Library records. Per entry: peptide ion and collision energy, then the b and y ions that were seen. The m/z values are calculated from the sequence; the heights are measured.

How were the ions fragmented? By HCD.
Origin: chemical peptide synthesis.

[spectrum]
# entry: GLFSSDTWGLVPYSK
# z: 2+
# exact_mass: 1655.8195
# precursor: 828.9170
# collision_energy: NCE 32
n,Ion m/z,Height,annotation
1,147.113,2,y_1
2,171.113,7,b_2
3,234.145,19,y_2
4,318.181,5,b_3
5,397.208,7,y_3
6,405.213,2,b_4
7,492.245,1,b_5
8,494.261,100,y_4
9,593.329,13,y_5
10,607.272,1,b_6
11,706.413,3,y_6
12,708.320,1,b_7
13,763.435,16,y_7
14,894.399,1,b_8
15,949.514,9,y_8
16,951.421,1,b_9
17,1050.562,5,y_9
18,1064.505,1,b_10
19,1163.573,1,b_11
20,1165.589,4,y_10
21,1252.621,7,y_11
22,1339.653,9,y_12
23,1486.721,2,y_13

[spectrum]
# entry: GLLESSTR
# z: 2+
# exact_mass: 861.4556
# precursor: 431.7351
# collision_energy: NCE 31
n,Ion m/z,Height,annotation
1,171.113,28,b_2
2,175.119,9,y_1
3,276.167,3,y_2
4,284.197,7,b_3
5,290.140,1,y_5++
6,346.682,3,y_6++
7,363.199,9,y_3
8,413.239,1,b_4
9,450.231,92,y_4
10,579.273,100,y_5
11,692.357,71,y_6

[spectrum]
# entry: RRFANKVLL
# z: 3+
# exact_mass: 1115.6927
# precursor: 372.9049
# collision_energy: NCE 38
n,Ion m/z,Height,annotation
1,132.102,12,y_1
2,157.108,5,b_2++
3,230.643,2,b_3++
4,245.186,4,y_2
5,266.161,3,b_4++
6,313.210,2,b_2
7,323.183,16,b_5++
8,387.230,100,b_6++
9,436.764,5,b_7++
10,460.278,1,b_3
11,493.306,1,b_8++
12,531.315,3,b_4
13,645.358,9,b_5
14,773.453,5,b_6
15,872.521,1,b_7

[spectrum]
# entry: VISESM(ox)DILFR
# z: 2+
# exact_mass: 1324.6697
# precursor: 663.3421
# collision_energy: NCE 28
n,Ion m/z,Height,annotation
1,175.119,5,y_1
2,213.160,32,b_2
3,300.192,6,b_3
4,322.187,9,y_2
5,429.234,2,b_4
6,435.271,12,y_3
7,449.229,7,y_7++
8,513.750,1,y_8++
9,516.266,2,b_5
10,548.355,4,y_4
11,557.266,17,y_9++
12,613.808,8,y_10++
13,778.329,2,b_7
14,810.418,6,y_6
15,891.413,2,b_8
16,897.450,25,y_7
17,1004.497,1,b_9
18,1026.492,12,y_8
19,1113.525,100,y_9
20,1226.609,3,y_10

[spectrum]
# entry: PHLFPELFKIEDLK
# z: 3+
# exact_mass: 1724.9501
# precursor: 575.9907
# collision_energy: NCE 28
n,Ion m/z,Height,annotation
1,147.113,15,y_1
2,235.119,68,b_2
3,260.197,100,y_2
4,296.666,1,b_5++
5,348.203,11,b_3
6,361.187,1,b_6++
7,373.226,3,y_6++
8,375.224,3,y_3
9,417.729,1,b_7++
10,446.761,5,y_7++
11,495.271,13,b_4
12,503.303,8,y_8++
13,504.266,4,y_4
14,555.311,2,b_9++
15,567.824,1,y_9++
16,592.324,1,b_5
17,611.853,5,b_10++
18,616.350,48,y_10++
19,617.350,18,y_5
20,676.374,5,b_11++
21,689.884,25,y_11++
22,721.367,12,b_6
23,733.888,75,b_12++
24,745.445,11,y_6
25,746.427,48,y_12++
26,790.430,5,b_13++
27,814.956,10,y_13++
28,834.451,12,b_7
29,892.514,8,y_7
30,981.519,11,b_8
31,1005.598,3,y_8
32,1109.614,1,b_9
33,1134.641,2,y_9
34,1231.693,8,y_10
35,1378.762,1,y_11

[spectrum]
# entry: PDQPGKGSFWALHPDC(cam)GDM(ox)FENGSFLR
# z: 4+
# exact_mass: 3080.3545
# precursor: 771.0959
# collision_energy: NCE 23
n,Ion m/z,Height,annotation
1,175.119,13,y_1
2,213.087,6,b_2
3,288.203,6,y_2
4,341.146,15,b_3
5,347.188,7,y_6++
6,411.709,6,y_7++
7,435.271,11,y_3
8,485.243,14,y_8++
9,522.303,13,y_4
10,545.263,2,b_15+++
11,550.762,4,b_10++
12,558.761,9,y_9++
13,579.325,46,y_5
14,586.280,2,b_11++
15,598.607,1,b_16+++
16,617.614,1,b_17+++
17,623.315,2,b_6
18,642.822,2,b_12++
19,655.956,30,b_18+++
20,680.336,1,b_7
21,693.368,100,y_6
22,704.968,70,b_19+++
23,711.352,12,b_13++
24,753.991,9,b_20+++
25,797.005,14,b_21+++
26,817.392,3,b_15++
27,820.356,2,y_21+++
28,822.410,41,y_7
29,830.840,5,y_14++
30,835.020,5,b_22+++
31,854.027,6,b_23+++
32,897.407,4,b_16++
33,914.437,4,b_9
34,925.918,4,b_17++
35,969.479,18,y_8
36,983.431,38,b_18++
37,1056.949,44,b_19++
38,1130.483,12,b_20++
39,1195.004,5,b_21++

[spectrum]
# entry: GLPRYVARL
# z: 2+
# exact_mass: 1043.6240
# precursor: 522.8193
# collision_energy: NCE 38
n,Ion m/z,Height,annotation
1,132.102,30,y_1
2,171.113,40,b_2
3,288.203,8,y_2
4,359.240,15,y_3
5,389.240,5,y_6++
6,424.267,26,b_4
7,437.767,66,y_7++
8,457.272,46,b_8++
9,458.309,25,y_4
10,494.309,4,y_8++
11,587.330,39,b_5
12,621.372,100,y_5
13,686.398,58,b_6
14,757.436,68,b_7

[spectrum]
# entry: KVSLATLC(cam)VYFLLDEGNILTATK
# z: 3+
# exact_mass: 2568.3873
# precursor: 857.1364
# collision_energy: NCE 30
n,Ion m/z,Height,annotation
1,147.113,31,y_1
2,248.160,27,y_2
3,319.198,26,y_3
4,420.245,59,y_4
5,533.329,29,y_5
6,817.478,46,y_8
7,873.486,17,b_8
8,946.520,32,y_9
9,972.555,37,b_9
10,1061.547,100,y_10
11,1135.618,30,b_10
12,1174.631,50,y_11
13,1282.686,39,b_11
14,1287.715,17,y_12
15,1395.771,20,b_12

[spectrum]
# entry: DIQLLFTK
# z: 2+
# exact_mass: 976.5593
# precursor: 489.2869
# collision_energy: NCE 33
n,Ion m/z,Height,annotation
1,147.113,84,y_1
2,229.118,5,b_2
3,248.160,100,y_2
4,470.261,52,b_4
5,508.313,29,y_4
6,730.413,22,b_6
7,831.461,5,b_7

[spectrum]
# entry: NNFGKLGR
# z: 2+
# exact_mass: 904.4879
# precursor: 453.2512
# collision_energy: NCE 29
n,Ion m/z,Height,annotation
1,175.119,9,y_1
2,229.093,57,b_2
3,232.140,30,y_2
4,237.163,1,y_4++
5,265.674,3,y_5++
6,339.208,25,y_6++
7,345.224,69,y_3
8,376.162,12,b_3
9,396.230,31,y_7++
10,433.183,2,b_4
11,473.319,14,y_4
12,530.341,100,y_5
13,677.409,74,y_6
14,791.452,7,y_7

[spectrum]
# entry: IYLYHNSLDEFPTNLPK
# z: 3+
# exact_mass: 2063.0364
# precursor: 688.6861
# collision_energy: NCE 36
n,Ion m/z,Height,annotation
1,147.113,16,y_1
2,244.166,99,y_2
3,277.155,43,b_2
4,335.200,29,y_6++
5,357.250,15,y_3
6,390.239,9,b_3
7,402.706,1,b_6++
8,408.734,2,y_7++
9,446.222,1,b_7++
10,471.293,11,y_4
11,553.302,2,b_4
12,572.340,21,y_5
13,669.393,100,y_6
14,690.361,10,b_5
15,756.378,3,y_13++
16,804.404,10,b_6
17,816.461,14,y_7
18,891.436,12,b_7
19,894.452,1,y_15++
20,945.504,6,y_8
21,1004.520,3,b_8
22,1060.531,6,y_9
23,1119.547,17,b_9
24,1173.615,2,y_10
25,1248.589,10,b_10
26,1260.647,3,y_11
27,1374.690,4,y_12
28,1395.658,1,b_11

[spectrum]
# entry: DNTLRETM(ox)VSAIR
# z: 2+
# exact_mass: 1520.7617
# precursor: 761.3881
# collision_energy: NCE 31
n,Ion m/z,Height,annotation
1,175.119,49,y_1
2,230.077,7,b_2
3,288.203,5,y_2
4,331.125,12,b_3
5,359.240,4,y_3
6,446.272,9,y_4
7,538.756,4,b_9++
8,545.341,5,y_5
9,600.310,6,b_5
10,617.790,3,b_11++
11,703.875,100,y_12++
12,793.424,7,y_7
13,922.466,8,y_8
14,977.436,3,b_8
15,1076.504,5,b_9
16,1163.536,4,b_10
17,1234.573,8,b_11
18,1347.657,10,b_12

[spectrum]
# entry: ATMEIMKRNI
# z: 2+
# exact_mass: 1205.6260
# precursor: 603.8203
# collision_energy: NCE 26
n,Ion m/z,Height,annotation
1,173.092,15,b_2
2,402.246,20,y_3
3,433.175,19,b_4
4,517.778,100,y_8++
5,568.302,32,y_9++
6,661.381,60,y_5
7,774.465,47,y_6
8,903.508,31,y_7
9,1034.549,33,y_8